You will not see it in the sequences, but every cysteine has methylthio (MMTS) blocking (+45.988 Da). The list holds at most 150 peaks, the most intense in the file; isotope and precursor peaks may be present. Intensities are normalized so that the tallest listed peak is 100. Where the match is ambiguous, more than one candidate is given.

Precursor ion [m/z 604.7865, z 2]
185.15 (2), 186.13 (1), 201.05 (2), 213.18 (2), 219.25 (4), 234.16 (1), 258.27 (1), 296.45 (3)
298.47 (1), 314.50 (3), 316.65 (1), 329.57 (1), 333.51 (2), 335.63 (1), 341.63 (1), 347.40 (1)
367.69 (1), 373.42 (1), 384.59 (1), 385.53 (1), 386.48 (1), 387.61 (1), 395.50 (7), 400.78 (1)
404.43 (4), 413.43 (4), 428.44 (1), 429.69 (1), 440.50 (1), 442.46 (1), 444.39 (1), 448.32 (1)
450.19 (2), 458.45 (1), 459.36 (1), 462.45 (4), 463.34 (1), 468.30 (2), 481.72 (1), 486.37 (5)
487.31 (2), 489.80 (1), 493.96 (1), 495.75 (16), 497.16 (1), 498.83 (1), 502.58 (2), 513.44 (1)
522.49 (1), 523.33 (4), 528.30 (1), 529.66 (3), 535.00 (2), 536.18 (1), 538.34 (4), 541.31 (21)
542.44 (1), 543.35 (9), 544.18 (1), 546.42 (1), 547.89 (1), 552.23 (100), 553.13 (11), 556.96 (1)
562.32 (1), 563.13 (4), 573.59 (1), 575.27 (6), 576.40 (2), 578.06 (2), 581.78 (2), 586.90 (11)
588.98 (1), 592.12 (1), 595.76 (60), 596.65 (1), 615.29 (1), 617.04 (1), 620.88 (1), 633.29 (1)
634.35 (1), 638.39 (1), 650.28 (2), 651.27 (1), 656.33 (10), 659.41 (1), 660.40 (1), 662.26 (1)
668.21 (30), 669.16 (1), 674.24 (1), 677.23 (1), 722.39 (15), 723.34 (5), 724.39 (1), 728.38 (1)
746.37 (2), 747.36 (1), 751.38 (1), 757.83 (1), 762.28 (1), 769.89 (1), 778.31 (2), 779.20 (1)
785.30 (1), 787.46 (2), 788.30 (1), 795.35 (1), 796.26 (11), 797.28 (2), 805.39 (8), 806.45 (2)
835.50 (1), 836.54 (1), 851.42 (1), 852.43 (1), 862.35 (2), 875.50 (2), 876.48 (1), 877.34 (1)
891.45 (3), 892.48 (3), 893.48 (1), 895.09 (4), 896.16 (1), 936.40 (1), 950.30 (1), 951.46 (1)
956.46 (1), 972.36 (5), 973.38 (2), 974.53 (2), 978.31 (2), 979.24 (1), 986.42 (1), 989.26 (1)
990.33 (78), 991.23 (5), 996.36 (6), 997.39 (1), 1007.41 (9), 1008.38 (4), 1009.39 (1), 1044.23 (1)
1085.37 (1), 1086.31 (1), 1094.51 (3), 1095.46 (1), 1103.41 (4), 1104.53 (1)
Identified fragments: 219.25 (y(2) +LS), 553.13 (y(5) +CGQ), 668.21 (y(6) +D), 796.26 (y(7) +Q), 996.36 (y(9) +TV), 213.18 (b(2) +VI), 541.31 (b(5) +TVQ), 656.33 (b(6) +D), 805.39 (b(7) +C), 862.35 (b(8) +G), 990.33 (b(9) +Q), 1103.41 (b(10) +L), 650.28 (y(6)-H2O), 778.31 (y(7)-H2O), 978.31 (y(9)-H2O), 523.33 (b(5)-H2O), 787.46 (b(7)-H2O), 972.36 (b(9)-H2O), 185.15 (a(2)), 595.76 (p-H2O++), 542.44 (b(5) isotope), 669.16 (y(6) isotope), 779.20 (y(7)-H2O isotope), 797.28 (y(7) isotope), 806.45 (b(7) isotope), 979.24 (y(9)-H2O isotope), 991.23 (b(9) isotope), 997.39 (y(9) isotope), 1104.53 (b(10) isotope)
Likeliest peptide: VITVQDCGQLS (99%)
Precursor error: +0.6 ppm
Share of listed intensity explained: 47%
Backbone bonds with an ion: 8 of 10
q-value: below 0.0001
Observed mass: 1207.558 Da
Residues the ladder does not order: V1-I2, T3-V4

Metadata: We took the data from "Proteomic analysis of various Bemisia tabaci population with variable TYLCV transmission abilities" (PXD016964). The sample analysed here came from Bemisia tabaci. The sample: material: whole adult insects; medium: cotton seedlings. The peptides come from proteins digested with trypsin. For these measurements the instrument was LTQ Orbitrap Velos. The fragment scans are low resolution (about ±0.5 m/z).